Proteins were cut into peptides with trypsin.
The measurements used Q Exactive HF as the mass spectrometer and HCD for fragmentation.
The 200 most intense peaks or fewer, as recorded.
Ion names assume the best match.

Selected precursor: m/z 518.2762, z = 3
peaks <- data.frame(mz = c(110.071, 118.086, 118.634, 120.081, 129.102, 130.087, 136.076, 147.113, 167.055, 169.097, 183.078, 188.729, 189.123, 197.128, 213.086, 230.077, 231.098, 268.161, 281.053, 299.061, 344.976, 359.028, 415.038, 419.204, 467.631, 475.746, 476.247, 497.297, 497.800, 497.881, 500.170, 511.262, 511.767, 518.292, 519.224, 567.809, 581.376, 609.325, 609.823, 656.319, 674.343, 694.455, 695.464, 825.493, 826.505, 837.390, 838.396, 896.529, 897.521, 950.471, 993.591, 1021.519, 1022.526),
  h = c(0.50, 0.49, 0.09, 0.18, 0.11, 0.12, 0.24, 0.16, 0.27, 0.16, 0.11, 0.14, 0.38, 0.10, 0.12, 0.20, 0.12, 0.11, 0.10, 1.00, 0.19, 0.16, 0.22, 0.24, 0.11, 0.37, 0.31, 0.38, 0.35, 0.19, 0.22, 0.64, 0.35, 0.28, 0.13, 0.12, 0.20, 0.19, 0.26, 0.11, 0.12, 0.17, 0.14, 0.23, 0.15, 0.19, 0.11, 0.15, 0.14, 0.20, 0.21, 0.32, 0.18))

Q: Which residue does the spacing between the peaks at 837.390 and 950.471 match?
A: A residue mass of 113.084, that of leucine or isoleucine (L/I), matches the observed gap of 113.081.

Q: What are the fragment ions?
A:
  118.086 y1
  189.123 y2
  674.343 b7
  837.390 b8
  419.204 b8(2+)
  950.471 b9
  475.746 b9(2+)
  1021.519 b10
  511.262 b10(2+)
  567.809 b11(2+)
  656.319 b7-H2O
  609.325 b12-H2O(2+)
  213.086 internal-TE-H2O
  231.098 internal-TE
  110.071 H immonium
  136.076 Y immonium
  476.247 b9(2+) M+1
  511.767 b10(2+) M+1
  609.823 b12-H2O(2+) M+1
  838.396 b8 M+1
  1022.526 b10 M+1

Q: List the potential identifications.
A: GHHLGTAYLALTEAV
Estimated confidence: very high